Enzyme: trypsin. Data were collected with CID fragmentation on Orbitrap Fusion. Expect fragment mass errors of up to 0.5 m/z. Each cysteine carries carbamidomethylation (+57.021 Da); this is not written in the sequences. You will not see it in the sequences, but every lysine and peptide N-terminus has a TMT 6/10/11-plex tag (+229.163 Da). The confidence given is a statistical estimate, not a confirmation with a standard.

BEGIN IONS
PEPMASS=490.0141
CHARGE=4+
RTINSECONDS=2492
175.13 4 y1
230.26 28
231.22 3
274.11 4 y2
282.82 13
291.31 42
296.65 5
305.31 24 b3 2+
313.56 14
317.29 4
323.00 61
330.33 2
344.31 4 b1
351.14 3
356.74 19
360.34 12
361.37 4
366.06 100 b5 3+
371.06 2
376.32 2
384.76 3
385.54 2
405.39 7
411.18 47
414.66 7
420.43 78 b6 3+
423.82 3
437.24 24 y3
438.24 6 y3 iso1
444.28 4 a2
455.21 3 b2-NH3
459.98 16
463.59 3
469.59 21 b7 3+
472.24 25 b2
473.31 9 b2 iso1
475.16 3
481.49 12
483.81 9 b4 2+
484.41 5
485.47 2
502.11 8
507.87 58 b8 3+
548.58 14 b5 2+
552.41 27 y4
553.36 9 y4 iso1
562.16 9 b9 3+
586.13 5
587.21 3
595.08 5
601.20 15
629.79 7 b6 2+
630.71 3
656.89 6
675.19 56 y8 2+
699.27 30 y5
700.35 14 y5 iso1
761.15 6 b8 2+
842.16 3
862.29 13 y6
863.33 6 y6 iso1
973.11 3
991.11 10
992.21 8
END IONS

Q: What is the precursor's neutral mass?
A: 1956.027 Da, obtained as 4 × (m/z − 1.00728).

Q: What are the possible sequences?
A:
* NQHKEYFDYVR: 99%

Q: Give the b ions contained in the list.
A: b1, b2, b3, b4, b5, b6, b7, b8 and b9.